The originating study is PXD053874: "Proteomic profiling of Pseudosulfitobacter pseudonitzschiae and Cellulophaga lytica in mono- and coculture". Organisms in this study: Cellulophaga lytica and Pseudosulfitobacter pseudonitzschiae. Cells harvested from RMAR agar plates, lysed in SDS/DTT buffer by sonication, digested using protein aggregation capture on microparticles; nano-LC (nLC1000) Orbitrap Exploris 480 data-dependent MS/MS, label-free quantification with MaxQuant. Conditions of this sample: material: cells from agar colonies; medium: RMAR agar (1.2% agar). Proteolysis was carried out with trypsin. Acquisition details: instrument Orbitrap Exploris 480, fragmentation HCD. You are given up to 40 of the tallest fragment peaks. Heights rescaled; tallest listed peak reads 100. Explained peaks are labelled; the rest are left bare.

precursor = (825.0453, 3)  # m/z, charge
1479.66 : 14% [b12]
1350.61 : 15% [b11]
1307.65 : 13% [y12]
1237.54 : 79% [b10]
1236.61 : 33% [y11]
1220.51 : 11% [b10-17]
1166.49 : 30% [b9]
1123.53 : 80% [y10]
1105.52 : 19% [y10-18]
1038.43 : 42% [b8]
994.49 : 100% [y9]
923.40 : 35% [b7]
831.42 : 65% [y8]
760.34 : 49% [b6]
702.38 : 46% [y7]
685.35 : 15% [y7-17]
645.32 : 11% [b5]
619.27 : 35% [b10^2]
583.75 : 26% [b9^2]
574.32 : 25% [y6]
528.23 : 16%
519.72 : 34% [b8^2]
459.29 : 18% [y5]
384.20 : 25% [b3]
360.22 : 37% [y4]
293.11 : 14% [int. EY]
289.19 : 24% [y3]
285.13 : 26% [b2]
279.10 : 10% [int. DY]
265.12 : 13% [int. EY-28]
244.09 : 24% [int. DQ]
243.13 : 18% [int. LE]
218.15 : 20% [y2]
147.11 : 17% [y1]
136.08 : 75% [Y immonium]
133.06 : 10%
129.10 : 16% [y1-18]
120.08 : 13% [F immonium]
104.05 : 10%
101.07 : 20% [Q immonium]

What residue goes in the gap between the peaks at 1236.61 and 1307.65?
That is a gap of 71.04, so it matches alanine (A) (residue mass 71.04).

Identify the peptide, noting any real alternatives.
FHVFNDYDQALEYEQDVAAAK (strong)

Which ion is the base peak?
The peak at m/z 994.49 is y9: the last 9 residues (YEQDVAAAK), charge 1+.

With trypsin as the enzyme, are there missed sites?
No.

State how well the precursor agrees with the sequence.
Theoretical m/z = 825.0484, thus error = -3.8 ppm.

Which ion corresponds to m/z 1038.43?
The ion b8 gives the peak at m/z 1038.43; it corresponds to the first 8 residues (FHVFNDYD), charge 1+.